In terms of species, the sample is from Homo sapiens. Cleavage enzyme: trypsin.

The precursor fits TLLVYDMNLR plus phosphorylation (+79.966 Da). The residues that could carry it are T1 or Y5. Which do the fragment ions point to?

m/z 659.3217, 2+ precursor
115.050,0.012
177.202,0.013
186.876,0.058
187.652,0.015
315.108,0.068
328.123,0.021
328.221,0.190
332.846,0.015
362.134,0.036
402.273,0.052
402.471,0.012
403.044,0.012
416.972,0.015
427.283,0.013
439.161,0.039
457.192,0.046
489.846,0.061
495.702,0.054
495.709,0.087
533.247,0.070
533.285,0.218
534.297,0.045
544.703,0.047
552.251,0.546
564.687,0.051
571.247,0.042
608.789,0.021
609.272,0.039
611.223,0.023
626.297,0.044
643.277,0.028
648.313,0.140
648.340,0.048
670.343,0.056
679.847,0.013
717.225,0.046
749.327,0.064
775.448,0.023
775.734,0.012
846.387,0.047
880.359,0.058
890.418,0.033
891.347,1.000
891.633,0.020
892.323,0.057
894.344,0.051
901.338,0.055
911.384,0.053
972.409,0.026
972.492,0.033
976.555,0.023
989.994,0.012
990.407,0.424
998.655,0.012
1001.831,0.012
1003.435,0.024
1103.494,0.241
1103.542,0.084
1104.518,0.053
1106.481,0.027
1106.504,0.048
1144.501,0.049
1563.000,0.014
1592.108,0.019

The evidence from y8^2+ at 552.251, y6 at 891.347 and y7 at 990.407 fits Y5 and not T1. The modification resides on Y5; written in full, TLLVY[Phospho]DMNLR.

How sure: 99%
Marked peaks: 533.29 y4, 648.31 y5, 891.35 y6, 990.41 y7, 495.71 y7^2+, 1103.49 y8, 552.25 y8^2+, 608.79 y9^2+, 328.22 b3, 972.41 y7-H2O